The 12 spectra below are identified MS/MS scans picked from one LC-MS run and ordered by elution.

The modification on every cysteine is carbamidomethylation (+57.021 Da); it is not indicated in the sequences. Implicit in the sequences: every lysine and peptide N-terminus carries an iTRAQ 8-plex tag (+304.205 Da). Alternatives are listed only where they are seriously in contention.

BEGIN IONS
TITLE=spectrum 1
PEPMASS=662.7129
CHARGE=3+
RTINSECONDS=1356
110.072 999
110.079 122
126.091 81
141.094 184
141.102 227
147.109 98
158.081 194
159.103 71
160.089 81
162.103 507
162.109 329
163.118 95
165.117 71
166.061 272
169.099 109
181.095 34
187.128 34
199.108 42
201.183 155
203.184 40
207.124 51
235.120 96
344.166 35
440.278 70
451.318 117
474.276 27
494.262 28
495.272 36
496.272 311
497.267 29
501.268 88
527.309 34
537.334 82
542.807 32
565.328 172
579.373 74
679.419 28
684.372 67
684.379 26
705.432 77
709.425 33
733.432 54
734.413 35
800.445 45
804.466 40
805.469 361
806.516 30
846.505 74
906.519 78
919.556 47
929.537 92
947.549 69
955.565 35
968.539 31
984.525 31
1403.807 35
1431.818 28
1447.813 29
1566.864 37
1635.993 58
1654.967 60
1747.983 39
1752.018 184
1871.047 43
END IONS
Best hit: PHPYPALTPEQK (prob. 90%)
Share of listed intensity explained: 25%
Backbone bonds with an ion: 5 of 11
Fragment ions:
mz,ion
451.318,y1
579.373,y2
805.469,y4
906.519,y5
1447.813,y10
1566.864,y11-H2O
110.072,Imm-H

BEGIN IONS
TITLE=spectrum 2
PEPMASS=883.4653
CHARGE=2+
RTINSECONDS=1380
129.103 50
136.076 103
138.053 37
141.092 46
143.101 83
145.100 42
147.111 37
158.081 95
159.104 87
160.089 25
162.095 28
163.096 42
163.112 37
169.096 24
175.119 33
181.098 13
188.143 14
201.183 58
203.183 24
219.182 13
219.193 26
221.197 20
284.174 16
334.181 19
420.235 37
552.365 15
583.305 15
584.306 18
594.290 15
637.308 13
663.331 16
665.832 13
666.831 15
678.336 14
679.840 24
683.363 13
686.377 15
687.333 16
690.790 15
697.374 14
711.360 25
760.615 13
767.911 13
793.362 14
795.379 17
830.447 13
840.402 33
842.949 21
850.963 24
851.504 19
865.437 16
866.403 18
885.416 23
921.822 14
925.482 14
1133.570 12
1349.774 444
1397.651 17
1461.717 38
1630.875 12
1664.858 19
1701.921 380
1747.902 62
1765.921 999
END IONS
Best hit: DYQELM(+15.99)NTK (prob. 90%)
Share of listed intensity explained: 35%
Backbone bonds with an ion: 5 of 8
Fragment ions:
mz,ion
552.365,y2
420.235,b1
583.305,b2
711.360,b3
840.402,b4
683.363,a3
1765.921,parent
136.076,Imm-Y

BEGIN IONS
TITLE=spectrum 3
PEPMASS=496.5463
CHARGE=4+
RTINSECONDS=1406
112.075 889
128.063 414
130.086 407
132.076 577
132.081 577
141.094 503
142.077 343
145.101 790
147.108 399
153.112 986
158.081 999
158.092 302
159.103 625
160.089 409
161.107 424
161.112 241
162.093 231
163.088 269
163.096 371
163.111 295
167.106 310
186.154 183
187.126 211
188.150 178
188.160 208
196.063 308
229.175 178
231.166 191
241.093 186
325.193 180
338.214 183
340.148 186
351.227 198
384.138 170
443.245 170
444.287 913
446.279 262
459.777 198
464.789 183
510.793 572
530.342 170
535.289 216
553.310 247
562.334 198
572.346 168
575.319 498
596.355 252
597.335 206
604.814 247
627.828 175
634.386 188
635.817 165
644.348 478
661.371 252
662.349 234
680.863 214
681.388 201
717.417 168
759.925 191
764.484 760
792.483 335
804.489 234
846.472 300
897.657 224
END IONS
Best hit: RMSLVEEGAVKR (prob. 90%)
Share of listed intensity explained: 17%
Backbone bonds with an ion: 5 of 11
Fragment ions:
mz,ion
596.355,y8 2+
231.166,b1 2+
792.483,b4
446.279,b5 2+
510.793,b6 2+
575.319,b7 2+
158.092,y1-NH3
661.371,b3-H2O
662.349,b3-NH3
764.484,a4

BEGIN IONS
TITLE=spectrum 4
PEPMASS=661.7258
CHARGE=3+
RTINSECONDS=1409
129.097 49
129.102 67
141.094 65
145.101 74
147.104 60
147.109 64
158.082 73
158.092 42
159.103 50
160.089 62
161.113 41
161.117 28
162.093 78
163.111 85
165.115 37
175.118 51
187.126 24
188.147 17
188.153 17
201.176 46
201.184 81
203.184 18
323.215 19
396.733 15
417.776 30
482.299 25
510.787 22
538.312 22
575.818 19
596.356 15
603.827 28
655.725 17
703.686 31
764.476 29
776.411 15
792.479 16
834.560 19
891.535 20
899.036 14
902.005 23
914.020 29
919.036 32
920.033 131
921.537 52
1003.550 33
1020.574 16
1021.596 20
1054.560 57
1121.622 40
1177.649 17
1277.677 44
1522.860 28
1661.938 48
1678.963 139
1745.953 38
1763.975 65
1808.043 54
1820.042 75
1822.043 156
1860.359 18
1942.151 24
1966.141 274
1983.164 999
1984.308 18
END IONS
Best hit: RMSLVEEGAVKR (prob. 90%)
Share of listed intensity explained: 38%
Backbone bonds with an ion: 8 of 11
Fragment ions:
mz,ion
175.118,y1
834.560,y5
417.776,y5 2+
482.299,y6 2+
596.356,y8 2+
1522.860,y11
792.479,b4
396.733,b4 2+
891.535,b5
1020.574,b6
510.787,b6 2+
603.827,b8 2+
1277.677,b9
158.092,y1-NH3
538.312,y7-NH3 2+
1003.550,b6-NH3
764.476,a4
655.725,parent-H2O 3+
1983.164,parent

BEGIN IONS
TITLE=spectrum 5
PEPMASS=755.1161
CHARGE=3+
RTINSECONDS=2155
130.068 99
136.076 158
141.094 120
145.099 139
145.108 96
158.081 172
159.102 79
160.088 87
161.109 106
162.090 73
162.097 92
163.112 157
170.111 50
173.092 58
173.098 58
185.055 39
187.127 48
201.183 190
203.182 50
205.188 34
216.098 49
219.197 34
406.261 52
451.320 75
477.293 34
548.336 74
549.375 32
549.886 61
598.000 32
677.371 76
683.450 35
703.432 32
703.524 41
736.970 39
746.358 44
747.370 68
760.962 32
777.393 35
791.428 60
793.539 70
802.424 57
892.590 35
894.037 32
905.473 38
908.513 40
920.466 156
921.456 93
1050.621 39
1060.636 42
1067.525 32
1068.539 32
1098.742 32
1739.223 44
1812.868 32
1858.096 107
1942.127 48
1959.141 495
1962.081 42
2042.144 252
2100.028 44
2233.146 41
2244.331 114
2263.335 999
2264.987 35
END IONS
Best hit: TAAENEFVTLKK (prob. 90%)
Share of listed intensity explained: 31%
Backbone bonds with an ion: 9 of 11
Fragment ions:
mz,ion
451.320,y1
549.375,y4 2+
736.970,y7 2+
894.037,y10 2+
1858.096,y11
406.261,b1
477.293,b2
548.336,b3
677.371,b4
791.428,b5
920.466,b6
1067.525,b7
2263.335,parent

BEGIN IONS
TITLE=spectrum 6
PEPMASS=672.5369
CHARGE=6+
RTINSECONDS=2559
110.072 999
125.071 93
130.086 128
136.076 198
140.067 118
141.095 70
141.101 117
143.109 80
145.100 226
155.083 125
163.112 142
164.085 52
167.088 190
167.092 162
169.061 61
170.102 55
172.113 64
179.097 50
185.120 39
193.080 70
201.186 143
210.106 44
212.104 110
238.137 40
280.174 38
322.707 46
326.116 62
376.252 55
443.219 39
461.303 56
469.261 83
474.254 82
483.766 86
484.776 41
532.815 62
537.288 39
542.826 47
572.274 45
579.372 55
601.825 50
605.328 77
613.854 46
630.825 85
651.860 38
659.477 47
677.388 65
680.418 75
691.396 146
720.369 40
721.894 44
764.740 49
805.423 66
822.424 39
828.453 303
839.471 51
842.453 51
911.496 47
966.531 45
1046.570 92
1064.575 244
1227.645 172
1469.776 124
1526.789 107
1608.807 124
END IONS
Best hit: ALSDHHVYLEGTLLKPNMVTPGHACTQK (prob. 90%)
Share of listed intensity explained: 49%
Backbone bonds with an ion: 11 of 27
Fragment ions:
mz,ion
579.372,y2
680.418,y3
911.496,y5
601.825,y8 2+
376.252,b1
691.396,b4
828.453,b5
1064.575,b7
1227.645,b8
1469.776,b10
1526.789,b11
474.254,b6-H2O 2+
1046.570,b7-H2O
605.328,b8-H2O 2+
805.423,b12-H2O 2+
155.083,PG internal
212.104,PN internal
659.477,LLK internal
110.072,Imm-H
136.076,Imm-Y

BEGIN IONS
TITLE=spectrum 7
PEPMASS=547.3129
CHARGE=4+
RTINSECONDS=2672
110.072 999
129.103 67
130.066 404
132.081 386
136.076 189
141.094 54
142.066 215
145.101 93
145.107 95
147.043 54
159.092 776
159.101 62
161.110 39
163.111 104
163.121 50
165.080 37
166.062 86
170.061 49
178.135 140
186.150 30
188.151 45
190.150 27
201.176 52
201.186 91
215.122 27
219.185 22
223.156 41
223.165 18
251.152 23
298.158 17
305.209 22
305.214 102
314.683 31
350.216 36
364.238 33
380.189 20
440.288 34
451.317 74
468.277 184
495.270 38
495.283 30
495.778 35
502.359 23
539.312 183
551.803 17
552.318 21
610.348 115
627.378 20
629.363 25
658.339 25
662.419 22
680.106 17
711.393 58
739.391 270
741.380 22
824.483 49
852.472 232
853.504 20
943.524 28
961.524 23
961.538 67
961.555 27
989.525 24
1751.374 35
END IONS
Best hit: YAAELHLVHWNPK (prob. 99%)
Share of listed intensity explained: 57%
Backbone bonds with an ion: 9 of 12
Fragment ions:
mz,ion
451.317,y1
662.419,y3
468.277,b1
539.312,b2
610.348,b3
739.391,b4
852.472,b5
989.525,b6
495.270,b6 2+
551.803,b7 2+
440.288,a1
711.393,a4
824.483,a5
961.538,a6
223.156,LH-CO internal
251.152,LH internal
350.216,HLV internal
380.189,ELH internal
110.072,Imm-H
136.076,Imm-Y
159.092,Imm-W
305.214,whole tag

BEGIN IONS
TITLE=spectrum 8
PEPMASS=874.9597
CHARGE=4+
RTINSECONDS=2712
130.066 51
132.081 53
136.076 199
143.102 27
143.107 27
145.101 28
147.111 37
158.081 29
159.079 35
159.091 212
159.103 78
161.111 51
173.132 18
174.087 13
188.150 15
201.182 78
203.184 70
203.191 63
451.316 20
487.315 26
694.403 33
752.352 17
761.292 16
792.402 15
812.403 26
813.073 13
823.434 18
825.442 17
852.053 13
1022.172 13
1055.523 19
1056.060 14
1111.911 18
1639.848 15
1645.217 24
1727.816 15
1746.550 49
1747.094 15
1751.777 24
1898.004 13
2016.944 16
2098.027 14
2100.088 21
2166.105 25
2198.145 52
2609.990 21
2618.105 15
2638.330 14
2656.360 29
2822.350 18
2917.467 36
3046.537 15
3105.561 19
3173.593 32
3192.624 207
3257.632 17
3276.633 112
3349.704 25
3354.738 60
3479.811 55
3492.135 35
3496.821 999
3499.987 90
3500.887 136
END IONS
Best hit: SQYEQLAEQNRKDAEAWFNEK (prob. 90%)
Share of listed intensity explained: 45%
Backbone bonds with an ion: 6 of 20
Fragment ions:
mz,ion
451.316,y1
694.403,y3
3105.561,y20
812.403,b4
2656.360,b17
2917.467,b19
3046.537,b20
2638.330,b17-H2O
3496.821,parent
136.076,Imm-Y
159.091,Imm-W

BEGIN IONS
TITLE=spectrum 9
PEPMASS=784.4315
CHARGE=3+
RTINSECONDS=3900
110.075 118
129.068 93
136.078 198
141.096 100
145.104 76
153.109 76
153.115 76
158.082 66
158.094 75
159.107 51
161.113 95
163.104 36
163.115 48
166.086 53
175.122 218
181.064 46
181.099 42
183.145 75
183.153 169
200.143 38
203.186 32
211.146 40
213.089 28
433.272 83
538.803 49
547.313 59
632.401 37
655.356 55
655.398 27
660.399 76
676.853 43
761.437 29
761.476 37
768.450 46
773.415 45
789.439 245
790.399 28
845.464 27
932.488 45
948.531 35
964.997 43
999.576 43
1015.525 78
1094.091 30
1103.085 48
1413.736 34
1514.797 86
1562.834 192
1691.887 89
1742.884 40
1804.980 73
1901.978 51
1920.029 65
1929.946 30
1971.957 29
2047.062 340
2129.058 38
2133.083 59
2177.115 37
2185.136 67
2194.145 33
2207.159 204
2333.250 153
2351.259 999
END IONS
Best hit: QNLEPLFEQYINNLRR (prob. 99%)
Share of listed intensity explained: 30%
Backbone bonds with an ion: 8 of 15
Fragment ions:
mz,ion
175.122,y1
948.531,y7
538.803,y8 2+
676.853,y10 2+
1562.834,y12
1691.887,y13
1804.980,y14
433.272,b1
547.313,b2
660.399,b3
789.439,b4
999.576,b6
158.094,y1-NH3
655.356,y5-NH3
768.450,y6-NH3
773.415,y12-NH3 2+
1901.978,y15-NH3
632.401,a3
136.078,Imm-Y

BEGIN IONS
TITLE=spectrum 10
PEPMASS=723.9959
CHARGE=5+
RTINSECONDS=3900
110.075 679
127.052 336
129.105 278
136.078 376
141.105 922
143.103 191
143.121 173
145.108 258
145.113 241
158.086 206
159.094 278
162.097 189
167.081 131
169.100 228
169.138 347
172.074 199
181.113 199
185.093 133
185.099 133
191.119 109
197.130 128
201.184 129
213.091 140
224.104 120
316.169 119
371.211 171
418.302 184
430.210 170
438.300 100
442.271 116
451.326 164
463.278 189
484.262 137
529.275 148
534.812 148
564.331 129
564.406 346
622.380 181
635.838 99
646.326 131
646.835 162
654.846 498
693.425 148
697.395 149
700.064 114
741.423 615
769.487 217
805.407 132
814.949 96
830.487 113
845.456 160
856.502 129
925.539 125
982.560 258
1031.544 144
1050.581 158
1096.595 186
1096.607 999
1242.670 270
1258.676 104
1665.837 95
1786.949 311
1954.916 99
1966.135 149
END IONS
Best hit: HIADLAGNPDLVLPVPAFNVINGGSHAGNK (prob. 90%)
Share of listed intensity explained: 34%
Backbone bonds with an ion: 14 of 29
Fragment ions:
mz,ion
451.326,y1
622.380,y3
693.425,y4
830.487,y5
1031.544,y8
1258.676,y10
845.456,y14 2+
1786.949,y15
442.271,b1
741.423,b4
371.211,b4 2+
925.539,b6
463.278,b6 2+
982.560,b7
1096.607,b8
654.846,b10 2+
646.326,b10-NH3 2+
430.210,PAFN internal
529.275,PAFNV internal

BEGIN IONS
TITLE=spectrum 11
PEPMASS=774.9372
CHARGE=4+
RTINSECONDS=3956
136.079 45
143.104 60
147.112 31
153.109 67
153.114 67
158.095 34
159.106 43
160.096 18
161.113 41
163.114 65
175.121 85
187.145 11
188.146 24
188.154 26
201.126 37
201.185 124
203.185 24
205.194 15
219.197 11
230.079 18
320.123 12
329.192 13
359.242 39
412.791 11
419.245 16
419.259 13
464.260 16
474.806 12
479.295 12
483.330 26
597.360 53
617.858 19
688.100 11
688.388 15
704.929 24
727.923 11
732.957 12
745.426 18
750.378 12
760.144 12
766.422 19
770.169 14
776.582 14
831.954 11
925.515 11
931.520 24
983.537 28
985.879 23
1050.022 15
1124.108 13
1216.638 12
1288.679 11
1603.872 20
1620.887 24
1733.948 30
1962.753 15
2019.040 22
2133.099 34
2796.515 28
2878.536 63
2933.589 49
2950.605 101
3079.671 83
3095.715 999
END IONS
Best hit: NKLNDLEDALQQAKEDLAR (prob. 90%)
Share of listed intensity explained: 11%
Backbone bonds with an ion: 7 of 18
Fragment ions:
mz,ion
175.121,y1
359.242,y3
617.858,y8 2+
2019.040,y15
2133.099,y16
419.259,b1
597.360,b5 2+
158.095,y1-NH3
1603.872,b9-H2O

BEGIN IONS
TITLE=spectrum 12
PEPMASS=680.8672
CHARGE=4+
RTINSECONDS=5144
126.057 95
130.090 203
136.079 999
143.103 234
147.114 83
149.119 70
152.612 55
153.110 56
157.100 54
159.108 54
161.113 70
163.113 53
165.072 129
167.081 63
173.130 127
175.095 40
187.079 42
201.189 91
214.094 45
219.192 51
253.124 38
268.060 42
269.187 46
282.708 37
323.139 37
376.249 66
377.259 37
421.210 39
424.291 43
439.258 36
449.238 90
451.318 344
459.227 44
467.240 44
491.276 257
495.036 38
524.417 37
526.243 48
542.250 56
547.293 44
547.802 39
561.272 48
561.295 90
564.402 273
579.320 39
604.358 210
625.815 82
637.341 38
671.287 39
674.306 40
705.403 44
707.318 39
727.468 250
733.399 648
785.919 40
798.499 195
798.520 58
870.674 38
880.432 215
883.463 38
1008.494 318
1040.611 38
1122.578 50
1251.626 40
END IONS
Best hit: ADLEM(+15.99)QIESLTEELAYLK (prob. 99%)
Share of listed intensity explained: 42%
Backbone bonds with an ion: 11 of 17
Fragment ions:
mz,ion
451.318,y1
564.402,y2
282.708,y2 2+
727.468,y3
798.499,y4
1040.611,y6
376.249,b1
491.276,b2
604.358,b3
733.399,b4
880.432,b5
1008.494,b6
705.403,a4

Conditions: The material is from Mus musculus. The study seeks proteins that bind SOD1 oligomers (trimers) in mouse tissues. Purified SOD1 proteins were coupled to magnetic beads and used as bait in pull-downs from wild-type mouse brain, spinal cord and skeletal muscle lysates, and bound proteins were identified by mass spectrometry; the runs here cover spinal cord and skeletal muscle pull-downs with two SOD1 mutant baits. The sample: genotype: wild type; material: skeletal muscle; extract: bead-bound proteins from SOD1 pull-down. Peptides were produced with trypsin as the protease. Spectra were acquired on 5800 TOF/TOF.